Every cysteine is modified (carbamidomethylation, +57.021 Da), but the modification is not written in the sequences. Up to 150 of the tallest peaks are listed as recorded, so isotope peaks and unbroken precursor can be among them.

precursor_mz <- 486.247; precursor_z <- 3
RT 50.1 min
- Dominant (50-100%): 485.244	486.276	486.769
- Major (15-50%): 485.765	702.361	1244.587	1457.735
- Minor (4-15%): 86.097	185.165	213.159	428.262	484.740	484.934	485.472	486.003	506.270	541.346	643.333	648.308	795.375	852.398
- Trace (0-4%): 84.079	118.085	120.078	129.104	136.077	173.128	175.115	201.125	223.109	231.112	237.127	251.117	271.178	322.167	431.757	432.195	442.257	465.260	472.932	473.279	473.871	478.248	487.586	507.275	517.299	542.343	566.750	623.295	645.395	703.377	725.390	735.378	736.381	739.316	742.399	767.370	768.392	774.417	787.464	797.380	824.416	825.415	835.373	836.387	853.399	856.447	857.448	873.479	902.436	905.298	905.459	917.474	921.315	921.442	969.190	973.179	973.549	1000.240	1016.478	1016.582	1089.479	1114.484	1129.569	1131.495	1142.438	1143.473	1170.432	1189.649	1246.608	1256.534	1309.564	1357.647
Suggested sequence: VIIDNCVHPAYR, probable, 90%
PTMs: only the fixed ones
Elemental formula: C64H101N19O18S
Share of listed intensity explained: 16%
Cleavages seen: 8 of 11
Residues whose order the peaks leave open: P9-R12
Fragment assignments:
506.270: y4+
643.333: y5+ +H
322.167: y5++
742.399: y6+ +V
902.436: y7+ +C
1016.478: y8+ +N
1131.495: y9+ +D
1244.587: y10+ +I
1357.647: y11+ +I
213.159: b2+ +VI
1114.484: y9-NH3+
797.380: b7-NH3+
185.165: a2+
86.097: L/I immonium
136.077: Y immonium
507.275: y4+ 13C
Apparently also in the isolation window: AYREQFGV (2+), giving y1+ 118.085, b5+ 648.308, y6+ 735.378, b6+ 795.375, b7+ 852.398

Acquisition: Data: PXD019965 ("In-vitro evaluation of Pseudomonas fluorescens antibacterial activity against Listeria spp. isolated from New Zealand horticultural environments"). Sample species: Pseudomonas fluorescens. The proteins underwent trypsin digestion. Acquisition was done on TripleTOF 6600.